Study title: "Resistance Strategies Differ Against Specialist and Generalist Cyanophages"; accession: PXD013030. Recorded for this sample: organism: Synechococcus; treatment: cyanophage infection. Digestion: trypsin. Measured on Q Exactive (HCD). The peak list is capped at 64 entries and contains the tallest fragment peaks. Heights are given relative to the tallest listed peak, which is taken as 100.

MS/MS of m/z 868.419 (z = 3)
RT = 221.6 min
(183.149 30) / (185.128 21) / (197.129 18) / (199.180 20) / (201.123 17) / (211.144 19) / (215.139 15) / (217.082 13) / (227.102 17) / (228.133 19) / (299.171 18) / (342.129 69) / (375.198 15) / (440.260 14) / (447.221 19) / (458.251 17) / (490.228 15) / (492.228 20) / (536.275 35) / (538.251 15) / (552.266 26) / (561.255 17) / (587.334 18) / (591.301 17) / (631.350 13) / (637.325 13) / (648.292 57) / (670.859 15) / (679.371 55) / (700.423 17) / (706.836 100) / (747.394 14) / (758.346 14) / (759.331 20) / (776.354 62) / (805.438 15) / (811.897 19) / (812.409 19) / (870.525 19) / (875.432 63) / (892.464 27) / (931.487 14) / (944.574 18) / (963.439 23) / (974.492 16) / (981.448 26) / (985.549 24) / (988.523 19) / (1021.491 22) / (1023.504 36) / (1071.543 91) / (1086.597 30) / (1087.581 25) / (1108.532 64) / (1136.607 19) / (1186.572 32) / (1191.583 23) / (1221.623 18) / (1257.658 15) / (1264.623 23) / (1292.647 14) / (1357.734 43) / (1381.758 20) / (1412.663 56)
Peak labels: 375.198 -> y3 +AER; 490.228 -> y4 +D; 561.255 -> y5 +A; 648.292 -> y6 +S; 776.354 -> y7 +Q; 875.432 -> y8 +V; 974.492 -> y9 +V; 1071.543 -> y10 +P; 536.275 -> y10^2; 1186.572 -> y11 +D; 1412.663 -> y13 +PE; 706.836 -> y13^2; 811.897 -> y15^2 +PL; 981.448 -> b8; 1191.583 -> b10 +PL; 758.346 -> y7-H2O; 759.331 -> y7-NH3; 963.439 -> b8-H2O; 342.129 -> internal PED; 538.251 -> internal PEDPV; 552.266 -> internal PLPED
Potential peptides:
  WSSIC(cam)SFLPLPEDPVVQSADAER | almost certain
Modifications: carbamidomethylation on C5
Elemental formula: C115H175N29O38S
Intensity explained: 46%
Backbone bonds with an ion: 11 of 22
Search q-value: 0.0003
Measured neutral mass: 2602.235 Da
Order taken from the database: W1-L8, P9-L10, P11-E12, A21-R23